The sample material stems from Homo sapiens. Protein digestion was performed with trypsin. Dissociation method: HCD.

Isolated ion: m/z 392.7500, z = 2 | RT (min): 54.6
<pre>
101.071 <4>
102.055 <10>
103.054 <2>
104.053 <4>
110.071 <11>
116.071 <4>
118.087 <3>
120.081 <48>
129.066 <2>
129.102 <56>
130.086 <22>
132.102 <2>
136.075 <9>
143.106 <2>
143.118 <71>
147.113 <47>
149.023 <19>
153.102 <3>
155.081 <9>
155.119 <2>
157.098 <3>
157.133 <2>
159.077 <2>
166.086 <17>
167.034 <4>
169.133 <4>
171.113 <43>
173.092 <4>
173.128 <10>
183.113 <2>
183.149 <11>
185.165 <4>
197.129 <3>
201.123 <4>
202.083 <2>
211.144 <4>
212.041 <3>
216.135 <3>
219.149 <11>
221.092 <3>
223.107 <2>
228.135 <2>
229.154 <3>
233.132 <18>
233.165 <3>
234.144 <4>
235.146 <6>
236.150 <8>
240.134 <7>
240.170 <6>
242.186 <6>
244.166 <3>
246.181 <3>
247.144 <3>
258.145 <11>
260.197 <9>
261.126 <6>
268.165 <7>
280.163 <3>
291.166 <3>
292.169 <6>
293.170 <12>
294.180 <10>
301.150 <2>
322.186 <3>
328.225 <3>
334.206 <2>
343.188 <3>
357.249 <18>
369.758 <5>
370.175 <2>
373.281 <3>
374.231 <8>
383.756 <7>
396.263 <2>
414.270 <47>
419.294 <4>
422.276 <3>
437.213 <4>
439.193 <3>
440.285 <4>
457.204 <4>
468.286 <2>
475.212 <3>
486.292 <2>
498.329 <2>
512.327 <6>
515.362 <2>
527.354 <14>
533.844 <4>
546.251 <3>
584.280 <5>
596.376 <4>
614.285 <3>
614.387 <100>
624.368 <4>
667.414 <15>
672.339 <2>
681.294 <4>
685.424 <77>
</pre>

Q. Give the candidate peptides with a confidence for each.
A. {"VASLGPIK": "99%"}

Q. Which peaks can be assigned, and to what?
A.
147.113 → y1
260.197 → y2
357.249 → y3
414.270 → y4
527.354 → y5
614.387 → y6
685.424 → y7
171.113 → b2
258.145 → b3
129.102 → y1-H2O
130.086 → y1-NH3
242.186 → y2-H2O
396.263 → y4-H2O
596.376 → y6-H2O
667.414 → y7-H2O
334.206 → y7-H2O(2+)
153.102 → b2-H2O
240.134 → b3-H2O
143.118 → a2
155.081 → internal-GP
159.077 → internal-AS
173.128 → internal-SL-CO
183.113 → internal-SL-H2O
183.149 → internal-PI-CO
201.123 → internal-SL
211.144 → internal-PI
268.165 → internal-LGP

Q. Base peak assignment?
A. The ion at m/z 614.387 is y6, corresponding to the last 6 residues (SLGPIK), charge 1+.

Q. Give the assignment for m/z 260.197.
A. That peak, m/z 260.197, is y2: the last 2 residues (IK), charge 1+.

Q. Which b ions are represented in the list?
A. b2 and b3.